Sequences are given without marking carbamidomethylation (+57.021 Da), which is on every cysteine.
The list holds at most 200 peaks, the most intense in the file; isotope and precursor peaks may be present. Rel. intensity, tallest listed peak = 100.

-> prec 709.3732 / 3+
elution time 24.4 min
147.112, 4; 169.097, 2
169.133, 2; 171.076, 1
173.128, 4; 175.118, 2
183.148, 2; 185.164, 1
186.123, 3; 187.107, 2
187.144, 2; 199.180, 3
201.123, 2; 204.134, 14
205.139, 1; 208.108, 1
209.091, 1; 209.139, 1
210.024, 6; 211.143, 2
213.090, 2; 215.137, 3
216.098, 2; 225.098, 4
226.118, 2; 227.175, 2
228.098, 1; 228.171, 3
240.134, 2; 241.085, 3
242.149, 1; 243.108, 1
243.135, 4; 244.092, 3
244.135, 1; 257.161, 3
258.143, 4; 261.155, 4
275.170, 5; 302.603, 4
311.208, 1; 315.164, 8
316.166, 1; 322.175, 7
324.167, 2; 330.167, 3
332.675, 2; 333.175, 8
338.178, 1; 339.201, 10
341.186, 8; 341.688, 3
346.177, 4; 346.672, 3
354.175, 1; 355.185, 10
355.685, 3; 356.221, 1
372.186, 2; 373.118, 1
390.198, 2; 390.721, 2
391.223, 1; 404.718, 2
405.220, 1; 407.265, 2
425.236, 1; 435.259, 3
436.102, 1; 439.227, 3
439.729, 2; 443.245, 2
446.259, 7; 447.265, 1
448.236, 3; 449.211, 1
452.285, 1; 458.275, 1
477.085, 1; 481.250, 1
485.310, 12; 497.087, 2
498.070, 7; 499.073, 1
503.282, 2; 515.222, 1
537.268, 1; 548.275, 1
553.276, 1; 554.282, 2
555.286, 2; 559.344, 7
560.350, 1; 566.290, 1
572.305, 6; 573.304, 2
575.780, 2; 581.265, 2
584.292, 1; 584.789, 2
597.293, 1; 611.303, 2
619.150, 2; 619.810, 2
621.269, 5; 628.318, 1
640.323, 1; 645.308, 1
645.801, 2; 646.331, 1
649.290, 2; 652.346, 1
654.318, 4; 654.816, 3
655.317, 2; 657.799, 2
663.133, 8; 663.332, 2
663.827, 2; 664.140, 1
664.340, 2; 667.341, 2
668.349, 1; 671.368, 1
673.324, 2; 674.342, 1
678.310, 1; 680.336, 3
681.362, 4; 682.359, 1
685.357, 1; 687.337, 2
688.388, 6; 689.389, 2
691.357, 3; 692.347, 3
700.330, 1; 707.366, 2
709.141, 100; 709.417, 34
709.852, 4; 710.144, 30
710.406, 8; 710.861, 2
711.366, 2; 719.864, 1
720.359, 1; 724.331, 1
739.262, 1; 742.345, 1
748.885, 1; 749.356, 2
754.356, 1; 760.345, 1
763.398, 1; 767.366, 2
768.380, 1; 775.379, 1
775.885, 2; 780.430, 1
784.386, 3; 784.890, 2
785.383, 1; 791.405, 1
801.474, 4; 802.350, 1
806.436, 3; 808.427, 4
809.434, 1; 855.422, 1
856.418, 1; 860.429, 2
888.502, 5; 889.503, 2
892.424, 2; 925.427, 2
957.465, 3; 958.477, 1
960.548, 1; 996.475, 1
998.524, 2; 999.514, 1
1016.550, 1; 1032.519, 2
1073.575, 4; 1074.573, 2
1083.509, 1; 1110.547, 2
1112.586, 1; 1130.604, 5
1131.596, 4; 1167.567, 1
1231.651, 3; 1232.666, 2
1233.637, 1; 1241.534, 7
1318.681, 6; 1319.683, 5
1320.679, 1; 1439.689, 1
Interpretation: KNEISHVSTGGGASLELLEGK (very strong)
Mods: none; Mass error: -1.8 ppm; Intensity explained: 34%; Bond coverage: 19 of 20; Observed mass: 2125.098 Da
Fragment matches: 147.112 [y1]; 173.128 [int(IS-CO)]; 186.123 [y2-H2O]; 187.107 [y2-NH3]; 199.180 [int(LL-CO)]; 201.123 [int(IS)]; 204.134 [y2]; 205.139 [y2 isotope]; 216.098 [int(TGG)]; 225.098 [int(SH)]; 226.118 [b2-NH3]; 227.175 [int(LL)]; 243.108 [int(GGGA)]; 243.135 [b4(2+)]; 244.092 [int(NE)]; 315.164 [y3-H2O]; 316.166 [y3-H2O isotope]; 324.167 [int(SHV)]; 330.167 [int(EIS)]; 333.175 [y3]; 346.177 [b6-H2O(2+)]; 346.672 [b6-NH3(2+)]; 354.175 [b3-H2O]; 355.185 [b6(2+)]; 355.685 [b6(2+) isotope]; 372.186 [b3]; 404.718 [b7(2+)]; 405.220 [b7(2+) isotope]; 439.227 [b8-H2O(2+)]; 439.729 [b8-H2O(2+) isotope]; 443.245 [int(SLEL)]; 446.259 [y4]; 447.265 [y4 isotope]; 448.236 [b8(2+)]; 559.344 [y5]; 560.350 [y5 isotope]; 572.305 [b5]; 573.304 [b5 isotope]; 575.780 [b12-NH3(2+)]; 584.292 [b12(2+)]; 584.789 [b12(2+) isotope]; 611.303 [b13-NH3(2+)]; 619.810 [b13(2+)]; 654.318 [b14-H2O(2+)]; 654.816 [b14-H2O(2+) isotope]; 655.317 [b14-H2O(2+) 2nd isotope]; 663.332 [b14(2+)]; 671.368 [y6-NH3]; 688.388 [y6]; 689.389 [y6 isotope]; 691.357 [b6-H2O]; 719.864 [b15(2+)]; 720.359 [b15(2+) isotope]; 775.379 [b16-H2O(2+)]; 775.885 [b16-NH3(2+)]; 780.430 [a7]; 784.386 [b16(2+)]; 784.890 [b16(2+) isotope]; 791.405 [b7-NH3]; 801.474 [y7]; 808.427 [b7]; 809.434 [b7 isotope]; 888.502 [y8]; 889.503 [y8 isotope]; 999.514 [y20(2+)]; 1016.550 [y10]; 1073.575 [y11]; 1074.573 [y11 isotope]; 1110.547 [b11]; 1112.586 [y12-H2O]; 1130.604 [y12]; 1167.567 [b12]; 1231.651 [y13]; 1318.681 [y14]; 1319.683 [y14 isotope]; 1320.679 [y14 2nd isotope]

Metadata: The biological source of the sample is Plasmodium falciparum 3D7. Immunoprecipitation–mass spectrometry was used to identify interacting partners of Plasmodium falciparum cullin-1. GFP-Trap pull-downs from parasites expressing endogenously GFP-tagged PfCullin-1 were compared with pull-downs from a GFP-expressing control line, in three independent experiments. Saponin-isolated parasites lysed in NP-40 buffer; GFP-Trap immunoprecipitation; SDS elution, short SDS-PAGE stacking, in-gel trypsin digestion; LC-MS/MS on Q Exactive HF with HCD fragmentation. Sample conditions: material: parasite lysate (asexual erythrocytic stages); genotype: PfCullin-1 GFP knock-in; treatment: GFP-Trap immunoprecipitation; time: asynchronous culture; medium: RPMI 1640-albumax with human erythrocytes; extract: GFP-Trap eluate, in-gel tryptic digest. Proteolytic enzyme: trypsin. Data were collected with HCD fragmentation on Q Exactive HF.